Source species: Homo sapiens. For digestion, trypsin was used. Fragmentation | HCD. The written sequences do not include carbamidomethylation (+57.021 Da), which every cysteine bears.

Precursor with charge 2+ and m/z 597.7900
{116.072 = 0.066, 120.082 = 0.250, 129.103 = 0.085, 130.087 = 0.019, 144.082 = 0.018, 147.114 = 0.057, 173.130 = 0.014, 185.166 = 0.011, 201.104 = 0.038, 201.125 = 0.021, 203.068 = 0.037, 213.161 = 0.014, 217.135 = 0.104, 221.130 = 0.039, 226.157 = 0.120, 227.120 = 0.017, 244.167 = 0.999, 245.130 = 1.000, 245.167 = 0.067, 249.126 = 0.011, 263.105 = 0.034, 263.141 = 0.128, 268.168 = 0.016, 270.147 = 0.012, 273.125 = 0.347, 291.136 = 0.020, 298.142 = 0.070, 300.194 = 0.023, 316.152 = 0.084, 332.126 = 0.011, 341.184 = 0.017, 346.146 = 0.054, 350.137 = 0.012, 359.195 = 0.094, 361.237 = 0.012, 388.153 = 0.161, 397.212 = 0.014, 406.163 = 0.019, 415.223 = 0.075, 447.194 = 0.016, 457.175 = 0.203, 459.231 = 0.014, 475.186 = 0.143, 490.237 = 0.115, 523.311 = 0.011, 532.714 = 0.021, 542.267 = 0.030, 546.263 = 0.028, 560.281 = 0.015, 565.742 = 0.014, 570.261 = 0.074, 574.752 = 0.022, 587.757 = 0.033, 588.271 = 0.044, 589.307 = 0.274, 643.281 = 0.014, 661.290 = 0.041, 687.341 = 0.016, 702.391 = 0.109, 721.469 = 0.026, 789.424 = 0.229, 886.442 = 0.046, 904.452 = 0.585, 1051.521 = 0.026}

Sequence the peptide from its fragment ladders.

Neutral mass 1193.565 Da (precursor m/z 597.7900, 2+).

Reading from the C-terminal end, the y series starts at water plus a proton (19.018):
y1 147.114: +128.096 = K
y2 244.167: +97.053 = P
y3 359.195: +115.028 = D
y4 490.237: +131.042 = M
y5 589.307: +99.070 = V
y6 702.391: +113.084 = L/I
y7 789.424: +87.033 = S
y8 904.452: +115.028 = D
y9 1051.521: +147.069 = F
Delta mass, final y ion to intact peptide (MH+): 143.05 = T with the terminal +42.01

Beginning at a proton (1.007), read the b ions from the N-terminus:
b(n) 291.136: +290.129 = residues left unassigned
b(n) 406.163: +115.027 = D

Sequence matched: [Acetyl]-TFDSIVMDPK (theoretical mass 1193.564 Da). The ladders do not distinguish L from I.

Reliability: fairly high, 90%
Peak assignments: 116.072 a1+, 120.082 Imm-F, 129.103 y1-H2O+, 130.087 y1-NH3+, 147.114 y1+, 173.130 int(SI-CO), 185.166 int(IV-CO), 201.125 int(SI), 203.068 int(DS), 213.161 int(IV), 226.157 y2-H2O+, 244.167 y2+, 263.105 int(FD), 263.141 a2+, 273.125 b2-H2O+, 291.136 b2+, 298.142 int(DSI-H2O), 300.194 int(SIV), 316.152 int(DSI), 332.126 int(FDS-H2O), 341.184 y3-H2O+, 346.146 int(VMD), 350.137 int(FDS), 359.195 y3+, 388.153 b3-H2O+, 406.163 b3+, 415.223 int(DSIV), 459.231 int(IVMD), 475.186 b4-H2O+, 490.237 y4+, 588.271 b5-H2O+, 589.307 y5+, 687.341 b6-H2O+, 702.391 y6+, 789.424 y7+, 886.442 y8-H2O+, 904.452 y8+, 1051.521 y9+